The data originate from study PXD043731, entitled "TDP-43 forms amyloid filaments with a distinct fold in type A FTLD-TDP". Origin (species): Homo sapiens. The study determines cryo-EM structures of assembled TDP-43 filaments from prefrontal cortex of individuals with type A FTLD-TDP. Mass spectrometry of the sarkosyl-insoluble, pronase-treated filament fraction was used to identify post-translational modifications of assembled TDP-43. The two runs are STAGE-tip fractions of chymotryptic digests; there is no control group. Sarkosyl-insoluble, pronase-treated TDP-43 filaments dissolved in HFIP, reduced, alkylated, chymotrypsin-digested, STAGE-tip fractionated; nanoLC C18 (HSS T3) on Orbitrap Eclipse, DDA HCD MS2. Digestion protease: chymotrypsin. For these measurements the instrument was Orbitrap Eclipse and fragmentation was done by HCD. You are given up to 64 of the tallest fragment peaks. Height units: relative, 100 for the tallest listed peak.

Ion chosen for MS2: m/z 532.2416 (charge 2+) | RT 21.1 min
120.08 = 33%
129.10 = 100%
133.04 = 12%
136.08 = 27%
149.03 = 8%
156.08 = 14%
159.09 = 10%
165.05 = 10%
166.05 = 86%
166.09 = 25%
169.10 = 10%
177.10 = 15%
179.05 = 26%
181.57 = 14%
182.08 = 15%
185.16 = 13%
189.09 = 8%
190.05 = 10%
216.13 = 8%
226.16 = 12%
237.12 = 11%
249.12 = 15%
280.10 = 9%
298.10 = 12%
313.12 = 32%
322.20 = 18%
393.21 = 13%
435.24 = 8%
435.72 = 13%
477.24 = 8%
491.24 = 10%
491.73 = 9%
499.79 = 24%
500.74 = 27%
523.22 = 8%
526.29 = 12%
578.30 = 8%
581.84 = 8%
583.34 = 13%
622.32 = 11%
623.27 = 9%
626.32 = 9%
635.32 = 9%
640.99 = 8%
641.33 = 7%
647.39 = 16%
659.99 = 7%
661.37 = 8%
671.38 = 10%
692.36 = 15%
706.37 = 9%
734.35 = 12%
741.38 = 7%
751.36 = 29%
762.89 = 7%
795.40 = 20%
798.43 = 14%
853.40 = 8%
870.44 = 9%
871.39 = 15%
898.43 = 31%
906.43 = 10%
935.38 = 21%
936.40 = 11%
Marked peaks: 166.05 (y1+), 313.12 (y2+), 935.38 (y7+), 216.13 (b2+), 622.32 (b5+), 751.36 (b6+), 898.43 (b7+), 249.12 (y2-CH4SO+), 871.39 (y7-CH4SO+), 870.44 (a7+), 120.08 (Imm-F), 136.08 (Imm-Y)
Proposed sequence: KSKDYEFM[Oxidation]
Est. probability: 0.99
Other candidates: n/a
PTMs: oxidation on M8 | Elemental formula: C47H70N10O16S | Calculated monoisotopic mass: 1062.4692 Da | Precursor error: -0.5 ppm | Matched intensity: 31% | Backbone bonds with an ion: 5 of 7 | Taxon: Homo sapiens | Termini: one end was not made by the enzyme